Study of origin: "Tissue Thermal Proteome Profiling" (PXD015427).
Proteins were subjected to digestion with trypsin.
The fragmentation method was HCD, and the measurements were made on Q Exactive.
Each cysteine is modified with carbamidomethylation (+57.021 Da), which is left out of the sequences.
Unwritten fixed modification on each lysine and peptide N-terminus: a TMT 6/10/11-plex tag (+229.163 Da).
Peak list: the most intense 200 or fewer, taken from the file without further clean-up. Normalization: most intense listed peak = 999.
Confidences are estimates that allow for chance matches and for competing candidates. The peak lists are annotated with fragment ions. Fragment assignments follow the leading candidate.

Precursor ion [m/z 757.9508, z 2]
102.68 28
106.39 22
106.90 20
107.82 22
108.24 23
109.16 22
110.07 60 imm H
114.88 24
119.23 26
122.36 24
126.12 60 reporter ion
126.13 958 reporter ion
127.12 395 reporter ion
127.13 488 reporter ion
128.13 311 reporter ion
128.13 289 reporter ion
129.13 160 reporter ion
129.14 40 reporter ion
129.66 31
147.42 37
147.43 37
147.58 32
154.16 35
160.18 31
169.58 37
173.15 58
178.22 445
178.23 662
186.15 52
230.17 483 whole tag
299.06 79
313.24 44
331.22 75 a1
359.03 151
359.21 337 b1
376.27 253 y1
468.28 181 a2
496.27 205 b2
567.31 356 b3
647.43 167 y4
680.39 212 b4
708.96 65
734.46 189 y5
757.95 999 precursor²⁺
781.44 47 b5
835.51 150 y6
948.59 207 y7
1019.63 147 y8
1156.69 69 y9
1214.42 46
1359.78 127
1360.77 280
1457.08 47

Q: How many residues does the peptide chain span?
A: Number of residues: 10.

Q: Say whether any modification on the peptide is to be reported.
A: No reportable modification.

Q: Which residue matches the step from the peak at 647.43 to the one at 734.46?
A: It works out to 87.03, which fits serine (S) (residue mass 87.03).

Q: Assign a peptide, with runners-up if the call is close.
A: EHALTSGTIK
Match probability: 99%

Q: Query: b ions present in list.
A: b1, b2, b3, b4 and b5.

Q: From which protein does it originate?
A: Elongin-C (Eloc, P83941), residues 34 to 43; number of other genes with the same peptide: 7.

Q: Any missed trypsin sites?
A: Zero missed sites.